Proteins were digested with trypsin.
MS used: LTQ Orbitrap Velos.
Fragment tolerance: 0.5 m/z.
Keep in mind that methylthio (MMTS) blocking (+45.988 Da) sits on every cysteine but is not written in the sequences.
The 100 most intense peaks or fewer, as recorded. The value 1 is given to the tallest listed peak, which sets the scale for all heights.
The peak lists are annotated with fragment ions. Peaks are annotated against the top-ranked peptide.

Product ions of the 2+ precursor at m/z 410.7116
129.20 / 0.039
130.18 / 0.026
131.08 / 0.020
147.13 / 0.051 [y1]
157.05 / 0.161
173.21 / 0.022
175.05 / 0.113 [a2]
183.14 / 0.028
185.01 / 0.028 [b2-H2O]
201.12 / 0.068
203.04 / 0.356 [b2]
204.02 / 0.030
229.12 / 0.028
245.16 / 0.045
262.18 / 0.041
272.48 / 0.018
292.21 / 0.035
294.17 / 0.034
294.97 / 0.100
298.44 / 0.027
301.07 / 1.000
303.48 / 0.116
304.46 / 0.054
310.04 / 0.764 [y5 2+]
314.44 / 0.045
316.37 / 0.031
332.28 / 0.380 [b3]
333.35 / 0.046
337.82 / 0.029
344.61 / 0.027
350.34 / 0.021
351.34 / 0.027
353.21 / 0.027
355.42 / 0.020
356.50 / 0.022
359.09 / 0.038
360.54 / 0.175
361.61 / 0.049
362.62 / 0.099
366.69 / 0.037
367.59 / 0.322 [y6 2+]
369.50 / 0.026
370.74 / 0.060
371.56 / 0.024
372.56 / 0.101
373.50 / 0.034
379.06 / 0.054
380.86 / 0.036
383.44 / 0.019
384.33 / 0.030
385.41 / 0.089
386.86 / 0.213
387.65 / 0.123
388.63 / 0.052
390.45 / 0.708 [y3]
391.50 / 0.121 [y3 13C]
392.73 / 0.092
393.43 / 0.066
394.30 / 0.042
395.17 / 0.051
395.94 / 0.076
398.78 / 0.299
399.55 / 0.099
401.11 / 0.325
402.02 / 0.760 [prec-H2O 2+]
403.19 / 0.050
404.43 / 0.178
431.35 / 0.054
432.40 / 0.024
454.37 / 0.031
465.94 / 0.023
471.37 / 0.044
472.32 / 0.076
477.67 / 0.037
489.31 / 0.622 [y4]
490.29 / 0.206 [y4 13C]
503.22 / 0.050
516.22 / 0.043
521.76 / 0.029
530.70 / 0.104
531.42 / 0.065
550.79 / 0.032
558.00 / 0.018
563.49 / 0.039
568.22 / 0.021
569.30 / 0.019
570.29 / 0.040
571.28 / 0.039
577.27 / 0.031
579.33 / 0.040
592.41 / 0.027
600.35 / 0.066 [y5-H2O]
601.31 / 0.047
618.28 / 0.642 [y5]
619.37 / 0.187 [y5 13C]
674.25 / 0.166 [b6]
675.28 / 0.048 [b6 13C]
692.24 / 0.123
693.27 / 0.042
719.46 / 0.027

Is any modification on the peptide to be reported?
None.

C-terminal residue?
Lysine, written K.

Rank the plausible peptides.
SDEVSRK
P(correct): 98%
Could also be: none

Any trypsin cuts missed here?
The number of missed sites is 1: after R6.

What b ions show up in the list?
b2, b3 and b6.

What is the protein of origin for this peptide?
Tropomyosin (BEMITA_LOCUS3839, A0A9P0F0H2), residues 162 to 168 (shared; other genes: 1).

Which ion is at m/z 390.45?
m/z 390.45, ion y3, the last 3 residues (SRK), charge 1+.